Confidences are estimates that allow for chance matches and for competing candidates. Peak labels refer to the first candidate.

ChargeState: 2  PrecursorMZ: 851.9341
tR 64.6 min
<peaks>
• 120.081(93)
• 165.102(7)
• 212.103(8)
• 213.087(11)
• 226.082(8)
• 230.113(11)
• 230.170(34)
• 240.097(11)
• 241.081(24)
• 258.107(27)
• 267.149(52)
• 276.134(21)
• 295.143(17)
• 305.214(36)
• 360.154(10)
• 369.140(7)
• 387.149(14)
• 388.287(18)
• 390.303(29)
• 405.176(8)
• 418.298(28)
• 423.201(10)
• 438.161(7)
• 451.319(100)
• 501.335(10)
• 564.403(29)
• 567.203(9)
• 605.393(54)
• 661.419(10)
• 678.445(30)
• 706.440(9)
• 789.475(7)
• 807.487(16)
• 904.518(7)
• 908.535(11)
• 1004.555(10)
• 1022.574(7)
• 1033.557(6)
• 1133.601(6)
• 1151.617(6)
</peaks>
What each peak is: immonium F = 120.08 | int QE-28 = 230.11 | int QE-18 = 240.10 | int QE = 258.11 | a2 = 267.15 | int FQ = 276.13 | b2 = 295.14 | cleaved tag = 305.21 | int QEE-18 = 369.14 | int QEE = 387.15 | int FQE = 405.18 | b3 = 423.20 | y1 = 451.32 | y2 = 564.40 | y3-17 = 661.42 | y3 = 678.45 | y4-18 = 789.48 | y4 = 807.49 | y5 = 908.54 | y6 = 1022.57 | y7-18 = 1133.60 | y7 = 1151.62
ID: FFQEENTENLK(tmtpro)
Probability correct: 0.99
Lower-ranked matches: none close
Molecular formula: C70[13C]7H116N16[15N]2O25; Monoisotopic mass: 1701.8535 Da; Precursor error: +0.1 ppm; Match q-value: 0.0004; Protein: 26S proteasome non-ATPase regulatory subunit 12 (Psmd12, Q9D8W5); Observed mass: 1701.854 Da; Order not shown by the fragments: none

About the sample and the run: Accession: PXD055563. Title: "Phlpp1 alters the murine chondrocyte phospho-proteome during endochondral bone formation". The sample derives from Mus musculus. Recorded for this sample: material: chondrocytes; extract: total protein (unenriched); fraction: 05. The sample was digested using trypsin. Acquisition instrument: Orbitrap Fusion Lumos.